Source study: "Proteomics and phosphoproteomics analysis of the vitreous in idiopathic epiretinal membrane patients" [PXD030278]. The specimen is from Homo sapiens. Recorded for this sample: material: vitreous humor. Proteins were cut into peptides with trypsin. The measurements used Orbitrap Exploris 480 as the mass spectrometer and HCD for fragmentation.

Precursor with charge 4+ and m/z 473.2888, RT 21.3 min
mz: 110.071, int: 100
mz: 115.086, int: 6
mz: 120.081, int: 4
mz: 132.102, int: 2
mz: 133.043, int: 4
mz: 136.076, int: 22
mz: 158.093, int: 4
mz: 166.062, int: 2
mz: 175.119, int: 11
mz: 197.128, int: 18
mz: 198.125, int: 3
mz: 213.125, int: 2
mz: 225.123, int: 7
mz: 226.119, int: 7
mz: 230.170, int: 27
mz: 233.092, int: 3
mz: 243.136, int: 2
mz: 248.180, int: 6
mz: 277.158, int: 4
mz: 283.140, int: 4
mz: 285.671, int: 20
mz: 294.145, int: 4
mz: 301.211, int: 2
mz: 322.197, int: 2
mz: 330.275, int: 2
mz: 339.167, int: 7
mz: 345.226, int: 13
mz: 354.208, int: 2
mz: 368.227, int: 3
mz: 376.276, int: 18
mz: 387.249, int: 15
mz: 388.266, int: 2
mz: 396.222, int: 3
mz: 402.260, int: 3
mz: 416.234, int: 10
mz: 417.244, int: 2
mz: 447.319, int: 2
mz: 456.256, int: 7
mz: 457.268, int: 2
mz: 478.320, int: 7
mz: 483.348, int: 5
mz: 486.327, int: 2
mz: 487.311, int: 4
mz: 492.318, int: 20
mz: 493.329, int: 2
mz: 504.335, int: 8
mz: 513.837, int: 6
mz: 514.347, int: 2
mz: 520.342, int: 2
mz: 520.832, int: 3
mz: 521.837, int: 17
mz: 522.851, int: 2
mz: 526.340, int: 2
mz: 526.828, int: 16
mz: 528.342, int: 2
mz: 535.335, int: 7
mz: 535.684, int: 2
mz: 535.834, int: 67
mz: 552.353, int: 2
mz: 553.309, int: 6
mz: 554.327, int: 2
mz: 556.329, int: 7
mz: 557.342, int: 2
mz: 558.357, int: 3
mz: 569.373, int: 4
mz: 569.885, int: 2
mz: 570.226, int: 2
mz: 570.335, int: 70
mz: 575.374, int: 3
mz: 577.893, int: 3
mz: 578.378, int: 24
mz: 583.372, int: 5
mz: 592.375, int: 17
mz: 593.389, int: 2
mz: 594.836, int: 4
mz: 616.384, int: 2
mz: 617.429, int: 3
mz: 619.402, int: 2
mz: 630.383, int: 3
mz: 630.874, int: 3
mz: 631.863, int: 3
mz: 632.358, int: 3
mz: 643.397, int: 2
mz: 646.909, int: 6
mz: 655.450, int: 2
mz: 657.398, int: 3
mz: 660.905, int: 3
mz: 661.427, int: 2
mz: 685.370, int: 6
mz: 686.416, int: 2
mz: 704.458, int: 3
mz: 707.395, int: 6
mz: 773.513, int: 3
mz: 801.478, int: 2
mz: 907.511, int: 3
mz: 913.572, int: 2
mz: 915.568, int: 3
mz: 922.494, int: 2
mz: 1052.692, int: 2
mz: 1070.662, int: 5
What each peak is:
110.071	imm. H
158.093	y1-NH3
175.119	y1
198.125	internal PQ-CO
226.119	internal PQ
230.170	tag ion
277.158	y5-NH3 2+
283.140	internal PQG
285.671	y5 2+
345.226	y3
387.249	b3 2+
396.222	internal PQGI
416.234	b2
456.256	y4-NH3
492.318	b5 2+
526.828	b6-H2O 2+
535.834	b6 2+
553.309	y5-NH3
570.335	y5
583.372	b7-H2O 2+
592.375	b7 2+
660.905	b8 2+
707.395	y6
907.511	y8
1070.662	b6
Best candidate: (+229.16)-ADK(+229.16)PLSIHPQGIR [very strong]
Theoretical neutral mass: 1889.1253 Da
Precursor mass error: +0.4 ppm
Bonds covered: 8 of 12
Protein match: Coagulation factor V (F5, P12259)
Residues: 106-118
Protein's organism: Homo sapiens